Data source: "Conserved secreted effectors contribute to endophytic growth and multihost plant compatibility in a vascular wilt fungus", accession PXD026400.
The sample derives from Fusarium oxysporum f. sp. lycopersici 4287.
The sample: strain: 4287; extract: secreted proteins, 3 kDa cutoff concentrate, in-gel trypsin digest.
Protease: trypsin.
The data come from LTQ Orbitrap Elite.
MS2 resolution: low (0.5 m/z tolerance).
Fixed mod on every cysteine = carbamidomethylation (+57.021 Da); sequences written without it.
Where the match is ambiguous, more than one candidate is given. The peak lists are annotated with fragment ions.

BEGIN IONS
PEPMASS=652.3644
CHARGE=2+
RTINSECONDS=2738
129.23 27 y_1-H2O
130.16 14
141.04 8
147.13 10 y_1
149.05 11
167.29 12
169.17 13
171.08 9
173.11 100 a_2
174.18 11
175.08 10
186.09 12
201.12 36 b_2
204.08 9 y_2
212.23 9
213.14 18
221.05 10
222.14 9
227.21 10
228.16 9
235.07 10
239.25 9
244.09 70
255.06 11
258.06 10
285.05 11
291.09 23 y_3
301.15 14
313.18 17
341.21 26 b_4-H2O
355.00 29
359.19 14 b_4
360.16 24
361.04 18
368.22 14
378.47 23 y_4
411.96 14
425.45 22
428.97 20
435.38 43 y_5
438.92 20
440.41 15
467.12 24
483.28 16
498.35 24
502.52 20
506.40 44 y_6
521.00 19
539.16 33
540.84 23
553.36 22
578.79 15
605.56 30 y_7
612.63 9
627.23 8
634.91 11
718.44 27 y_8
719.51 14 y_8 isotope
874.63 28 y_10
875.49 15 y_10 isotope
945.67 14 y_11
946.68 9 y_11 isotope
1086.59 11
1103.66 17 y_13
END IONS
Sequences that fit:
  SLGTAGVLVAGSSGK (confident)
PTMs: none | Molecular formula: C55H98N16O20 | Monoisotopic mass: 1302.7143 Da | Explained intensity: 41% | Cleavages seen: 11 of 14 | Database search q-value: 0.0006 | Species: Fusarium oxysporum